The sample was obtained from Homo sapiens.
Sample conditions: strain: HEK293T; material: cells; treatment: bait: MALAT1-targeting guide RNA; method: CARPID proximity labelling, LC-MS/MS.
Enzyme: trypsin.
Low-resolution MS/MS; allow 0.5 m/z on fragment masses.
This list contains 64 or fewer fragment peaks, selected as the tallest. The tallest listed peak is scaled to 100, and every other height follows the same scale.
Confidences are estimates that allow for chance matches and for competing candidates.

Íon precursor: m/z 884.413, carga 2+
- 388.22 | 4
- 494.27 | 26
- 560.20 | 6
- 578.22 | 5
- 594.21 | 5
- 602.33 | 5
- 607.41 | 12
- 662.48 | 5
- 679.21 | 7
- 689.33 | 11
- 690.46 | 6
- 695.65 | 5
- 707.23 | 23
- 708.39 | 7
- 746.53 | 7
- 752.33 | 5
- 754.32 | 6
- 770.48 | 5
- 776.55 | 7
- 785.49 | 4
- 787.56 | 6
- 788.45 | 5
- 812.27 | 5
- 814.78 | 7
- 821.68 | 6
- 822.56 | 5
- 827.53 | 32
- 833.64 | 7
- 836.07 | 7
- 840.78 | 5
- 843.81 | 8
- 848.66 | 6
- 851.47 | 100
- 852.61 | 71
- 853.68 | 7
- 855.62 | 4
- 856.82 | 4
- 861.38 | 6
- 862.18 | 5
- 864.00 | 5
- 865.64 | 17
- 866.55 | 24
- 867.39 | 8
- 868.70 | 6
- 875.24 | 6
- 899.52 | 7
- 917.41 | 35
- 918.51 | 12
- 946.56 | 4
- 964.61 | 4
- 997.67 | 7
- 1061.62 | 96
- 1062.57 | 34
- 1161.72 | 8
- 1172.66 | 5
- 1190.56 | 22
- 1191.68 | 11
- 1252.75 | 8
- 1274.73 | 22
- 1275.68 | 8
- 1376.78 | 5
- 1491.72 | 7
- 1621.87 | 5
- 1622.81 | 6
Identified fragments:
mz,ion
494.27,y(4)
607.41,y(5)
754.32,y(6)
851.47,y(7)
964.61,y(8)
1061.62,y(9)
1190.56,y(10)
1376.78,y(12)
1491.72,y(13)
746.53,y(13)++
578.22,b(5)
707.23,b(6)
917.41,b(8)
1161.72,b(10)
1274.73,b(11)
1621.87,b(14)
946.56,y(8)-H2O
1172.66,y(10)-H2O
560.20,b(5)-H2O
689.33,b(6)-H2O
899.52,b(8)-H2O
679.21,a(6)
690.46,b(6)-H2O isotope
708.39,b(6) isotope
918.51,b(8) isotope
1062.57,y(9) isotope
1191.68,y(10) isotope
1275.68,b(11) isotope
1622.81,b(14) isotope
Peptide candidates:
1) LM(diox)DGEEPLPM(ox)LPSYK (confidence 0.85)
Intensity explained: 61% | Bonds covered: 10 of 14 | Source protein: DNA topoisomerase 2-alpha (TOP2A, P11388) | Location: 879-893 | Organism: Homo sapiens | Neutral mass: 1766.811 Da